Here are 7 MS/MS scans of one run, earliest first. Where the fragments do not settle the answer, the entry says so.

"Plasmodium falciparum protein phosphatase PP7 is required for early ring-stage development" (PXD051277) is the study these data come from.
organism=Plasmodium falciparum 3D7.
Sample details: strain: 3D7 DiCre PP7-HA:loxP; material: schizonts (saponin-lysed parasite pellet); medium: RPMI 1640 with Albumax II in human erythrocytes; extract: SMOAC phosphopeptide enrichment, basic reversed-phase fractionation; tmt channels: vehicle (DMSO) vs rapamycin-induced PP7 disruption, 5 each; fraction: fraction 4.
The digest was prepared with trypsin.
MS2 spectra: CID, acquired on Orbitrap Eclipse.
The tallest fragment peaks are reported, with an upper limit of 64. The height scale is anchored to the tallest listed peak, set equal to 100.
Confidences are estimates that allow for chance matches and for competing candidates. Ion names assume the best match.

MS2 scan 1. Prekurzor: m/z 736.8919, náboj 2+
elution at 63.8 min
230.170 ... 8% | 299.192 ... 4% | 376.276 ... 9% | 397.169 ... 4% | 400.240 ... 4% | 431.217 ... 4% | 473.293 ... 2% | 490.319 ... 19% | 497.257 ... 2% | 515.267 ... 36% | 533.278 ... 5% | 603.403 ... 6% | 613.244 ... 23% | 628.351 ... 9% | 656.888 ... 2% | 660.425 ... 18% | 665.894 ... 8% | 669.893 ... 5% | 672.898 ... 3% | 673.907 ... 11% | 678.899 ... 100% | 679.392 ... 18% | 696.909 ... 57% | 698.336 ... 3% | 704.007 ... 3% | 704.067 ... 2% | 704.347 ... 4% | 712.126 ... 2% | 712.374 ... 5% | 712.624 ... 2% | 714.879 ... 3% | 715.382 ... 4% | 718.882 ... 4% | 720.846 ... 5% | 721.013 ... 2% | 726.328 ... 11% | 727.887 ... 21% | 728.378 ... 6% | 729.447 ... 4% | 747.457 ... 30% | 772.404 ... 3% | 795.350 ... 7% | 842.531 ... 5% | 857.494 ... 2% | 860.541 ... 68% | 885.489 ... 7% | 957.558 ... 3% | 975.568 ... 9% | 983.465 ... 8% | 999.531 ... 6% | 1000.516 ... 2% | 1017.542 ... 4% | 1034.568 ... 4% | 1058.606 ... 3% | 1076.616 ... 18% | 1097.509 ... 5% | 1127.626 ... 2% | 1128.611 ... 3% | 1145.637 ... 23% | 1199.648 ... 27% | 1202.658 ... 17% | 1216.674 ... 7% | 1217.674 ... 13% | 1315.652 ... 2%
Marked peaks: 376.276 is y1 +K(+229.16); 490.319 is y2 +N; 603.403 is y3 +I; 660.425 is y4 +G; 747.457 is y5 +S; 860.541 is y6 +I; 975.568 is y7 +D; 1076.616 is y8 +T; 397.169 is b1 +(+229.16)-S(+79.97); 613.244 is b3 +TD; 726.328 is b4 +I; 983.465 is b7 +SGI; 1097.509 is b8 +N; 473.293 is y2-NH3; 729.447 is y5-H2O; 842.531 is y6-H2O; 957.558 is y7-H2O; 1058.606 is y8-H2O; 400.240 is b2-H3PO4; 515.267 is b3-H3PO4; 628.351 is b4-H3PO4; 715.382 is b5-H3PO4; 795.350 is b5-H2O; 772.404 is b6-H3PO4; 885.489 is b7-H3PO4; 999.531 is b8-H3PO4; 698.336 is a4; 727.887 is precursor-H2O^2+; 728.378 is precursor-NH3^2+; 230.170 is whole tag
Putative IDs:
1. (+229.16)-S(+79.97)TDISGINK(+229.16)	99%
Mods: a TMT 6/10/11-plex tag on the N-terminus, phosphorylation on S1 and a TMT 6/10/11-plex tag on K9 | Theoretical neutral mass: 1471.7689 Da | Mass error: +0.2 ppm | Bonds covered: 8 of 8 | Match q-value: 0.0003 | From protein: U4/U6.U5 small nuclear ribonucleoprotein, putative (PF3D7_0818000, C0H4V5) | Location: 340-348 | Stretches of unproven order: none

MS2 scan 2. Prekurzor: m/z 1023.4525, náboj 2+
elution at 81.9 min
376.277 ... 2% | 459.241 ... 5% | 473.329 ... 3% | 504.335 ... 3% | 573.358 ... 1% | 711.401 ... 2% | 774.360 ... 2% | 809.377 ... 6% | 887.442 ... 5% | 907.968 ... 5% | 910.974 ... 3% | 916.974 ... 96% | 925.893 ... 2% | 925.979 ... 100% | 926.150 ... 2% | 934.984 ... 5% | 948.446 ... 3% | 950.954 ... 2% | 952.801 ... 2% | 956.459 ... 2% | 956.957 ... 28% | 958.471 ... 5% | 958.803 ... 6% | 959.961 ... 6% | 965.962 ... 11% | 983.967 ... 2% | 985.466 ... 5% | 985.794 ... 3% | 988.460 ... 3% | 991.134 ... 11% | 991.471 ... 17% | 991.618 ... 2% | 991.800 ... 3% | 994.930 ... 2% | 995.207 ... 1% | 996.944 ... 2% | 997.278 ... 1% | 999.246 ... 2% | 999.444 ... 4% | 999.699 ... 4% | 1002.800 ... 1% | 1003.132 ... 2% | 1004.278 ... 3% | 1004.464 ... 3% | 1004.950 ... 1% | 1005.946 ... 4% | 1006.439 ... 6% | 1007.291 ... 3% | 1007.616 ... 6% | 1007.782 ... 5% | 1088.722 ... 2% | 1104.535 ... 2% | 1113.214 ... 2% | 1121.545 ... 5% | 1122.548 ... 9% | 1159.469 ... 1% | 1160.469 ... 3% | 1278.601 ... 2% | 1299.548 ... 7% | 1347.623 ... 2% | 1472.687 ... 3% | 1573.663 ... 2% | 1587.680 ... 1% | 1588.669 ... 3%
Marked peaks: 376.277 is y1 +K(+229.16); 504.335 is y2 +Q; 1159.469 is y7; 1587.680 is y11; 459.241 is b2 +(+229.16)-ND; 774.360 is b5 +SNN; 887.442 is b6 +L; 1121.545 is b8 +SF; 573.358 is y3-H3PO4; 956.459 is b7-H2O
Putative IDs:
1. (+229.16)-NDSNNLSFSS(+79.97)S(+79.97)QK(+229.16)	45%
2. (+229.16)-NDSNNLSFS(+79.97)SS(+79.97)QK(+229.16)	30%
3. (+229.16)-NDSNNLSFS(+79.97)S(+79.97)SQK(+229.16)	10%
Same sequence; the site is what is uncertain.
From protein: Major facilitator superfamily-related transporter, putative (PF3D7_0614300, C6KSY4) | Location: 488-500

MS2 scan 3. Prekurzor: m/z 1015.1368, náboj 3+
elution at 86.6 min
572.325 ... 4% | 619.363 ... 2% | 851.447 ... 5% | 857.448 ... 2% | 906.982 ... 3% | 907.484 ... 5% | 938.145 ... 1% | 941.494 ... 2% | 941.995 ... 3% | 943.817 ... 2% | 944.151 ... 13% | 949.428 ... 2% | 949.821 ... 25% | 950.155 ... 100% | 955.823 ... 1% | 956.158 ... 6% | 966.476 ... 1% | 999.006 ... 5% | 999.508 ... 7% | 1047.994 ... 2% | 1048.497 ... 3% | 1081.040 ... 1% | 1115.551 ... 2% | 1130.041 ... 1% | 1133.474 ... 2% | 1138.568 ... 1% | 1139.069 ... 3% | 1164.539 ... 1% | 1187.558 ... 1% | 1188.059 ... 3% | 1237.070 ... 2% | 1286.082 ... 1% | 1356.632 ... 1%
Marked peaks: 619.363 is y3 +NEK(+229.16); 949.428 is y5 +YS(+79.97); 572.325 is b3 +(+229.16)-NLD; 1356.632 is b9; 857.448 is b10^2+ +K(+229.16); 906.982 is b11^2+ +V; 1047.994 is b13^2+ +S(+79.97)D; 851.447 is y5-H3PO4; 966.476 is y6-H3PO4; 1133.474 is y7-H3PO4; 1187.558 is y15-H3PO4^2+; 941.494 is b12-H3PO4^2+; 999.006 is b13-H3PO4^2+; 907.484 is b11^2+ isotope; 941.995 is b12-H3PO4^2+ isotope; 999.508 is b13-H3PO4^2+ isotope; 1048.497 is b13^2+ isotope; 1188.059 is y15-H3PO4^2+ isotope
Putative IDs:
1. (+229.16)-NLDNYTYNEK(+229.16)VS(+79.97)DYS(+79.97)NEK(+229.16)	90%
Mods: a TMT 6/10/11-plex tag on the N-terminus, a TMT 6/10/11-plex tag on K10, phosphorylation on S12, phosphorylation on S15 and a TMT 6/10/11-plex tag on K18 | Theoretical neutral mass: 3042.3869 Da | Mass error: +0.5 ppm | Bonds covered: 6 of 17 | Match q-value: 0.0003 | From protein: Polyadenylate-binding protein-interacting protein 1, putative (PF3D7_1107300, Q8IIS9) | Location: 2049-2066 | Stretches of unproven order: N1-D3, N4-E9, S12-D13, Y14-S15, N16-K18

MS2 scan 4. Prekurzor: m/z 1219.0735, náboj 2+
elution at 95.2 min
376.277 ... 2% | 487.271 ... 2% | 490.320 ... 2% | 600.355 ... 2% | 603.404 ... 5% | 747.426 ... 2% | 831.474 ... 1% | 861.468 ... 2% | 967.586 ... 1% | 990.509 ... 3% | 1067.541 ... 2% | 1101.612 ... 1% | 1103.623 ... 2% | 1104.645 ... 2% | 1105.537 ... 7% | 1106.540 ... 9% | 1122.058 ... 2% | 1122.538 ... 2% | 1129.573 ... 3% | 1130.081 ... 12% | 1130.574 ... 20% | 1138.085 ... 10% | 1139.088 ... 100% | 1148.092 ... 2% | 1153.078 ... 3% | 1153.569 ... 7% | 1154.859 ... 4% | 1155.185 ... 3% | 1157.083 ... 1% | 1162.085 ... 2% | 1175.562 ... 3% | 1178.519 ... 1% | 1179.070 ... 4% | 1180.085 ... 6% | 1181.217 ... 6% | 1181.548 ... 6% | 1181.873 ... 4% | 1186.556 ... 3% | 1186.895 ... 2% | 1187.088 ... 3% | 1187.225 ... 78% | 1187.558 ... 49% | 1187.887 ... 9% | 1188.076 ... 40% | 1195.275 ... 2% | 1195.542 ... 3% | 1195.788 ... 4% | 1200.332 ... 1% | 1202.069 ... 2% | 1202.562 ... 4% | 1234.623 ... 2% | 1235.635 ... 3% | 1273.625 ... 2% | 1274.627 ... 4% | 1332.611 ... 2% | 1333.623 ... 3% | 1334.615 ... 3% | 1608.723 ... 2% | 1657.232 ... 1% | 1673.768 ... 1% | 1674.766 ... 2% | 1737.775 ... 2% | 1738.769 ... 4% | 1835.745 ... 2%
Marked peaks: 376.277 is y1 +K(+229.16); 490.320 is y2 +N; 603.404 is y3 +I; 1332.611 is y9; 487.271 is b3 +(+229.16)-GAE; 600.355 is b4 +L; 747.426 is b5 +F; 861.468 is b6 +N; 990.509 is b7 +E; 1105.537 is b8 +D; 1101.612 is y8-CH4SO; 1234.623 is y9-H3PO4; 1273.625 is b10-H3PO4; 1106.540 is b8 isotope; 1235.635 is y9-H3PO4 isotope; 1333.623 is y9 isotope; 1334.615 is y9 2nd isotope
Putative IDs:
1. (+229.16)-GAELFNEDS(+79.97)VNM(+15.99)SDINK(+229.16)	45%
2. (+229.16)-GAELFNEDSVNM(+15.99)S(+79.97)DINK(+229.16)	45%
Same sequence; the site is what is uncertain.
From protein: Translation initiation factor eIF2B subunit epsilon (PF3D7_1213900, A0A144A0U7) | Location: 945-961

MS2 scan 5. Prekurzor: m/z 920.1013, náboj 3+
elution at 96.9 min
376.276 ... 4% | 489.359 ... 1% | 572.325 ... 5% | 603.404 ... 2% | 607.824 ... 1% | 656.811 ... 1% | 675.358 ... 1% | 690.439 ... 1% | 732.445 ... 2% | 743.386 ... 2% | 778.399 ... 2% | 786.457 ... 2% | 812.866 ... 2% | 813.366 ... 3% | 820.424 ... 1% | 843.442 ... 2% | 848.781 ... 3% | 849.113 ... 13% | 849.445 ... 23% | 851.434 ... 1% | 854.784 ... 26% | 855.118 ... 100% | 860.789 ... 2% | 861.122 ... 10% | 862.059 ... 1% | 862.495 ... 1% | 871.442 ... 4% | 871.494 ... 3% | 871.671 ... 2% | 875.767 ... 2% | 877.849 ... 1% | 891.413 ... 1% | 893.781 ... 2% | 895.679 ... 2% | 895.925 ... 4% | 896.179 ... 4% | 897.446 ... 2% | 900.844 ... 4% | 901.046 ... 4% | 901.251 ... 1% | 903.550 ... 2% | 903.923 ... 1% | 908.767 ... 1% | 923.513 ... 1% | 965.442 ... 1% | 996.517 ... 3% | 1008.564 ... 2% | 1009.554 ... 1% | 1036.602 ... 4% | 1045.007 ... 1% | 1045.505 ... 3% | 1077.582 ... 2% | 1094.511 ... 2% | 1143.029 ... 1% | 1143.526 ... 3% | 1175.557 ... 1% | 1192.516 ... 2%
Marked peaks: 376.276 is y1 +K(+229.16); 489.359 is y2 +I; 603.404 is y3 +N; 732.445 is y4 +E; 1008.564 is y6 +FE; 1175.557 is y7 +S(+79.97); 656.811 is y8^2+ +H; 572.325 is b3 +(+229.16)-IND; 786.457 is b5 +TL; 923.513 is b6 +H; 1036.602 is b7 +I; 1077.582 is y7-H3PO4; 607.824 is y8-H3PO4^2+; 812.866 is y11-H3PO4^2+; 1045.007 is y15-H3PO4^2+; 743.386 is b11-H3PO4^2+; 1143.029 is b17-H3PO4^2+; 813.366 is y11-H3PO4^2+ isotope; 1143.526 is b17-H3PO4^2+ isotope
Putative IDs:
1. (+229.16)-INDTLHIS(+79.97)NEHS(+79.97)FEENIK(+229.16)	90%
Mods: a TMT 6/10/11-plex tag on the N-terminus, phosphorylation on S8, phosphorylation on S12 and a TMT 6/10/11-plex tag on K18 | Theoretical neutral mass: 2757.2818 Da | Mass error: +0.1 ppm | Bonds covered: 11 of 17 | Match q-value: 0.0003 | From protein: non-specific serine/threonine protein kinase (PF3D7_1230900, A0A144A2N6) | Location: 790-807 | Stretches of unproven order: I1-D3, T4-L5, S8-E10, F13-E14

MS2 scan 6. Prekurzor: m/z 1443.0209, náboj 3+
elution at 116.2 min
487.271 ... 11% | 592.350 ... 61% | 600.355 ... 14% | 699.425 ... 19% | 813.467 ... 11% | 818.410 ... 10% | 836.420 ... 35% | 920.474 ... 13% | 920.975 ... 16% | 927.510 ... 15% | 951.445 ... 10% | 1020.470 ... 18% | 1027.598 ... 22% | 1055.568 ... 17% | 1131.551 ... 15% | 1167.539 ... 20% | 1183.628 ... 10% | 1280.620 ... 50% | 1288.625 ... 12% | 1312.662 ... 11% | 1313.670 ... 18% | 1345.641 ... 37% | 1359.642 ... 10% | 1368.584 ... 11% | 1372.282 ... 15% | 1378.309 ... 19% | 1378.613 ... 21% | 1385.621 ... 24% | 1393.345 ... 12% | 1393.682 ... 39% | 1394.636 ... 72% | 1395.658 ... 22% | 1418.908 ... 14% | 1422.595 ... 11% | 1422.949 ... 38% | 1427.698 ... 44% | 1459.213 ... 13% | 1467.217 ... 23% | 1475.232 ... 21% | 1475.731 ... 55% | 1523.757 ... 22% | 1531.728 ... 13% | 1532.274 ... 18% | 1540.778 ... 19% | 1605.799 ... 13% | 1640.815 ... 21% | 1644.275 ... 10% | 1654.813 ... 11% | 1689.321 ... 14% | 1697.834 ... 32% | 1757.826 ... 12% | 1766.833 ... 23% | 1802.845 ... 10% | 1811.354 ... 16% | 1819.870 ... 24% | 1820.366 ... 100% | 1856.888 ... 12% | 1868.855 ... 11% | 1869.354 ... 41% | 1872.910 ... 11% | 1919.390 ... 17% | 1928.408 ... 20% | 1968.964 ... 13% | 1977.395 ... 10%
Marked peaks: 592.350 is y3 +SEK(+229.16); 836.420 is y5 +ED; 951.445 is y6 +D; 487.271 is b2 +(+229.16)-EQ; 600.355 is b3 +I; 699.425 is b4 +V; 813.467 is b5 +N; 927.510 is b6 +N; 1055.568 is b7 +Q; 1183.628 is b8 +Q; 1312.662 is b9 +E; 1427.698 is b10 +D; 1540.778 is b11 +I; 1654.813 is b12 +N; 1475.232 is b21^2+; 818.410 is y5-H2O; 1020.470 is y7-H3PO4; 1167.539 is y8-H3PO4; 1280.620 is y9-H3PO4; 1395.658 is y10-H3PO4; 920.474 is y12-H3PO4^2+; 1385.621 is y19-NH3^2+; 1459.213 is y21-H3PO4^2+; 1523.757 is b11-NH3; 920.975 is y12-H3PO4^2+ isotope; 1475.731 is b21^2+ isotope
Putative IDs:
1. (+229.16)-EQIVNNQQEDINSNLYEESK(+229.16)DIFS(+79.97)DEDSEK(+229.16)	99%
Mods: a TMT 6/10/11-plex tag on the N-terminus, a TMT 6/10/11-plex tag on K20, phosphorylation on S24 and a TMT 6/10/11-plex tag on K30 | Theoretical neutral mass: 4326.0309 Da | Mass error: +2.3 ppm | Bonds covered: 15 of 29 | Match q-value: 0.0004 | From protein: CCAAT-box DNA binding protein subunit B (PF3D7_1331500, A0A5K1K8J9) | Location: 564-593 | Stretches of unproven order: E1-Q2, S13-D21, I22-S24, E26-D27, S28-K30

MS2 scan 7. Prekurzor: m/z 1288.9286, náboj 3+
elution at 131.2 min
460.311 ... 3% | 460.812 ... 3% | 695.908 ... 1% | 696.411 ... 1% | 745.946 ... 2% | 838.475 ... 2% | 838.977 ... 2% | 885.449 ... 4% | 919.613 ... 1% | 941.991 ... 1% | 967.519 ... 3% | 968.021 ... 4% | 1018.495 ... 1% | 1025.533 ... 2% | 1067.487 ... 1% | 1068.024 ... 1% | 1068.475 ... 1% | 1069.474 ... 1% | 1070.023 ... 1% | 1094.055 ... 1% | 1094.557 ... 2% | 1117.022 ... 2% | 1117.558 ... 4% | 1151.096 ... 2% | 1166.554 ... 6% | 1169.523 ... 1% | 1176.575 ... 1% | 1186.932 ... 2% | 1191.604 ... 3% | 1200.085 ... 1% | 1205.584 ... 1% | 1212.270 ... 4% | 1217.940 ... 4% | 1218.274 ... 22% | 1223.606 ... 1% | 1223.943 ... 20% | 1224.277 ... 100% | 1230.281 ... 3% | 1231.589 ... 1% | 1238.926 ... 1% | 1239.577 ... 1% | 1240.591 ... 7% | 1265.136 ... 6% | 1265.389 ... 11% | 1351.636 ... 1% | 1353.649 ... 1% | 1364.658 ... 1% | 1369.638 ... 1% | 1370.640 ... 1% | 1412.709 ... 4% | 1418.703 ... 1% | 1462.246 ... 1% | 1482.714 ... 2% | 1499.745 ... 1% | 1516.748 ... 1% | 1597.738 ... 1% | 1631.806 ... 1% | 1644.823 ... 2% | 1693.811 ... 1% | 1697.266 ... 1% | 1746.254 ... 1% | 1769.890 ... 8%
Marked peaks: 919.613 is y3 +WK(+229.16)K(+229.16); 460.311 is y3^2+; 695.908 is y7^2+; 838.475 is y10^2+ +GEV; 967.519 is y12^2+ +EE; 1068.475 is b7; 1169.523 is b8 +T; 1369.638 is b10 +SL; 1482.714 is b11 +L; 1239.577 is y16-H2O^2+; 1351.636 is b10-H2O; 460.812 is y3^2+ isotope; 696.411 is y7^2+ isotope; 838.977 is y10^2+ isotope; 968.021 is y12^2+ isotope; 1069.474 is b7 isotope; 1370.640 is b10 isotope
Putative IDs:
1. (+229.16)-TDESYNETSLLS(+79.97)S(+79.97)DEEGEVNLEDWK(+229.16)K(+229.16)	75%
2. (+229.16)-TDESYNETS(+79.97)LLS(+79.97)SDEEGEVNLEDWK(+229.16)K(+229.16)	10%
3. (+229.16)-TDESYNETS(+79.97)LLSS(+79.97)DEEGEVNLEDWK(+229.16)K(+229.16)	5%
Same sequence; the site is what is uncertain.
From protein: Sporozoite and liver stage tryptophan-rich protein, putative (PF3D7_0830500, Q8IBD1) | Location: 148-173